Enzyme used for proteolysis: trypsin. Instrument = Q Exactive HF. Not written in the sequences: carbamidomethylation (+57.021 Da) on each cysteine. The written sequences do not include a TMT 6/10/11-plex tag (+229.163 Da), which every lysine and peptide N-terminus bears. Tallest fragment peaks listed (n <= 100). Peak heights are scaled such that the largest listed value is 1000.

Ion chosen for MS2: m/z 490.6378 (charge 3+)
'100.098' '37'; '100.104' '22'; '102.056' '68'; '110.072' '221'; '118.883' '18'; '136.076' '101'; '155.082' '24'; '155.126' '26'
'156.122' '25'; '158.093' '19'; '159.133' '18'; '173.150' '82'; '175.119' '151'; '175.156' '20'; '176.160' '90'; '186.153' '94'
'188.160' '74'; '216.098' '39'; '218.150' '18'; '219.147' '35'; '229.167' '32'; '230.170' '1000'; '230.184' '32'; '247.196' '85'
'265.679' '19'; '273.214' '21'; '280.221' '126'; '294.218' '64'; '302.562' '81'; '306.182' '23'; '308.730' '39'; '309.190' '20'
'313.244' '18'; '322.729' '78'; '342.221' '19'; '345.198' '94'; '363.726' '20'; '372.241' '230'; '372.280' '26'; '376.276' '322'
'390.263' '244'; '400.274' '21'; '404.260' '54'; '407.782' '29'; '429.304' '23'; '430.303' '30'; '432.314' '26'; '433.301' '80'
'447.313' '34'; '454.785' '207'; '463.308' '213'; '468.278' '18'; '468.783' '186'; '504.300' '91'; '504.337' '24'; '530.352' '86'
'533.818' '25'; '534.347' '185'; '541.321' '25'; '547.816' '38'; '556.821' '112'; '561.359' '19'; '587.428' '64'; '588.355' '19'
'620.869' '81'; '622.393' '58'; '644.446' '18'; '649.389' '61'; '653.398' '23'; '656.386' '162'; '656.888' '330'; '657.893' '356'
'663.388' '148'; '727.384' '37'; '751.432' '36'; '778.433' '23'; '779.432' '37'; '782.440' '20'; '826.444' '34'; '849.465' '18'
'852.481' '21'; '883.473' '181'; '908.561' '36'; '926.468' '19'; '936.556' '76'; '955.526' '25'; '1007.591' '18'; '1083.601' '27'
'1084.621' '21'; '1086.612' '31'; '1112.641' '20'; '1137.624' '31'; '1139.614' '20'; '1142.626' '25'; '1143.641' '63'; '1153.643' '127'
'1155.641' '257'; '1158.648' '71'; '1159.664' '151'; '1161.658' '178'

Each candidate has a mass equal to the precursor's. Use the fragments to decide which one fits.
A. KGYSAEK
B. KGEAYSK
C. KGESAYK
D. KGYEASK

D, peptide KGYEASK. Matched b and y ions by option: 10 for A, 11 for B, 8 for C and 16 for D.

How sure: confident
Peak identities: 376.276: y1, 463.308: y2, 534.347: y3, 663.388: y4, 826.444: y5, 883.473: y6, 587.428: b1, 294.218: b1 2+, 644.446: b2, 322.729: b2 2+, 404.260: b3 2+, 936.556: b4, 468.783: b4 2+, 1007.591: b5, 504.300: b5 2+, 547.816: b6 2+, 908.561: a4, 102.056: imm E, 136.076: imm Y, 230.170: intact tag